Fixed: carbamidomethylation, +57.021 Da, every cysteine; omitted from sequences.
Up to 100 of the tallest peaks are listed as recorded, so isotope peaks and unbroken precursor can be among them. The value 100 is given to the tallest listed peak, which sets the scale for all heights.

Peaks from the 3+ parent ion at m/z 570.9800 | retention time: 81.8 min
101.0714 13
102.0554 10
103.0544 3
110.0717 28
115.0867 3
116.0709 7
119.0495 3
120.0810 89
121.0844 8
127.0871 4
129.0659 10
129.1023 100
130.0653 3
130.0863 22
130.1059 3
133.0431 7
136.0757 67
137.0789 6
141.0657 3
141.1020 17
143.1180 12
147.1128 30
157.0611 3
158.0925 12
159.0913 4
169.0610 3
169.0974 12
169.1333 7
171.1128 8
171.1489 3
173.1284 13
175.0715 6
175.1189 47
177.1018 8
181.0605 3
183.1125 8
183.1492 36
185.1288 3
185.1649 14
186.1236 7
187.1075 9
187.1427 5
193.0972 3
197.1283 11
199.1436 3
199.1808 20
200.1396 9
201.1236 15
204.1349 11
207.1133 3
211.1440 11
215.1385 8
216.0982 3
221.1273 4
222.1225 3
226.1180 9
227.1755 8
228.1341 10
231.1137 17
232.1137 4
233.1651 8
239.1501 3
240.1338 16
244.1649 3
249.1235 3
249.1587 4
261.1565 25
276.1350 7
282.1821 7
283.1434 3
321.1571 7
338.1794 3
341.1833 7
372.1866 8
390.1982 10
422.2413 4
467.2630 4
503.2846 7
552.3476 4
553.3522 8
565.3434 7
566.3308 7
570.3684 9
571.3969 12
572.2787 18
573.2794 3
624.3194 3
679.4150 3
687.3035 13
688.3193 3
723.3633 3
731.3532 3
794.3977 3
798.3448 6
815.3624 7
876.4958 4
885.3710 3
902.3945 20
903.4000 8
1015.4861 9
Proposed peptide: QKQVVILSQDSFYR (confidence 90%)
Modifications: none
Formula: C77H123N21O23
Error: +4.7 ppm
Share of listed intensity explained: 33%
From protein: Uridine-cytidine kinase 2 (UCK2, Q9BZX2)
Organism: Homo sapiens
Order not shown by the fragments: Q1-I6, D10-F12
Fragment annotation: 101.0714: a1; 120.0810: imm(F); 121.0844: imm(F) 13C; 136.0757: imm(Y); 137.0789: imm(Y) 13C; 158.0925: y1-NH3; 175.1189: y1; 239.1501: b2-H2O; 240.1338: b2-NH3; 321.1571: y2-NH3; 338.1794: y2; 467.2630: b4-NH3; 565.3434: b5-H2O; 566.3308: b5-NH3; 679.4150: b6-NH3; 687.3035: y5; 798.3448: y6-NH3; 815.3624: y6; 885.3710: y7-NH3; 902.3945: y7; 903.4000: y7 13C; 1015.4861: y8

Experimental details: The sample was obtained from Homo sapiens. Cells stimulated with interleukin 1-beta, fractionated into cytoplasmic fraction; proteins digested for bottom-up data-dependent LC-MS/MS on a Q Exactive Orbitrap; MaxQuant label-free quantification. Digestion of the proteins employed trypsin. Acquired with HCD fragmentation.